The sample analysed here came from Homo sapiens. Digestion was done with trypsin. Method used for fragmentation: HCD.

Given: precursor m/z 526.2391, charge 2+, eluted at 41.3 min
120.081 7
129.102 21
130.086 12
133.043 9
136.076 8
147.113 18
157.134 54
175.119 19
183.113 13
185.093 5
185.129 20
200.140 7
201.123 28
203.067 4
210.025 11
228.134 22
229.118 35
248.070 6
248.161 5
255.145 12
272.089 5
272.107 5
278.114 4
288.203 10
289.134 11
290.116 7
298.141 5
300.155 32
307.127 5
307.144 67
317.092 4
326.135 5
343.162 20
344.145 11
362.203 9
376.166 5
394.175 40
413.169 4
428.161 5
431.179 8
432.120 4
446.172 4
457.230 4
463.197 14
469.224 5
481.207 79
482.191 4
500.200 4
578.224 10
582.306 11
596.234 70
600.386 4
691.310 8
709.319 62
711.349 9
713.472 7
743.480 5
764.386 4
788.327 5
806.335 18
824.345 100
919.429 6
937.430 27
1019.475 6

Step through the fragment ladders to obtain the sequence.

The precursor ion at m/z 526.2391 carries charge 2+, so its neutral mass is 1050.464 Da.

Stepping through the y ions from the C-terminus, beginning from water plus a proton (19.018):
y1 147.113: +128.095 = K
y2 307.144: +160.031 = C(+57.02)
y3 394.175: +87.031 = S
y4 481.207: +87.032 = S
y5 596.234: +115.027 = D
y6 709.319: +113.085 = L/I
y7 824.345: +115.026 = D
y8 937.430: +113.085 = L/I
The gap from the last y ion to the whole peptide (MH+) is 114.04, which corresponds to tentatively N, or G + G

b ladder, read from the N-terminal end, beginning with a proton (1.007):
b2 228.134: +227.127 = a gap that fits A + R, or L/I + N, or Q + V (order open)
b3 343.162: +115.028 = D

From these steps alone: <114.04>LDLDSSC(cam)K. Any L could be I.

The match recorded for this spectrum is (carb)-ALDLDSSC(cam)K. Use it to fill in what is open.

114.04 = (carb)-A (calculated 114.043)
Its calculated mass is 1050.465 Da, and the precursor gives 1050.464.

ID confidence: 99%
Annotation: [(824.345, "y7"), (481.207, "y4"), (596.234, "y5"), (307.144, "y2"), (709.319, "y6"), (394.175, "y3"), (229.118, "int. LD"), (201.123, "int. LD-CO"), (937.430, "y8"), (228.134, "b2"), (129.102, "y1-H2O"), (343.162, "b3"), (147.113, "y1"), (806.335, "y7-H2O"), (463.197, "y4-H2O"), (130.086, "y1-NH3"), (289.134, "y2-H2O"), (344.145, "int. DLD"), (578.224, "y5-H2O"), (133.043, "Imm-C(cam)"), (431.179, "int. DLDS"), (691.310, "y6-H2O"), (290.116, "y2-NH3"), (200.140, "a2"), (248.070, "int. SC(cam)"), (376.166, "y3-H2O"), (457.230, "int. LDLD"), (203.067, "int. DS")]